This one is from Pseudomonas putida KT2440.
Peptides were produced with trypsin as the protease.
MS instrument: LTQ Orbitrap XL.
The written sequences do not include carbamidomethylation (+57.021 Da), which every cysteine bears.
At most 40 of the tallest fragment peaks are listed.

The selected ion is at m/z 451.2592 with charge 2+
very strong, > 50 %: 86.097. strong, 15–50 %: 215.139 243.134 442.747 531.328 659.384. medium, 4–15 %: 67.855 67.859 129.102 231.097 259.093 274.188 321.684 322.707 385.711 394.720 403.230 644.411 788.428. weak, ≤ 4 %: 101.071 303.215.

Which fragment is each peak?
y2 303.215; y4 531.328; y5 659.384; y6 788.428; y6++ 394.720; b2 243.134; y1-H2O 129.102; y5-NH3++ 321.684; y6-H2O++ 385.711; a2 215.139; prec-NH3++ 442.747; Imm-L/I 86.097; Imm-Q 101.071

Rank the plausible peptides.
IEQLDRK
Confidence in the match: 95%

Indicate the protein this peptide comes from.
Phosphoribosylaminoimidazole-succinocarboxamide synthase (purC, Q88NG9), residues 40 to 46.

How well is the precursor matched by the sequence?
Taking 451.2587 as the calculated m/z, the error equals +1.1 ppm.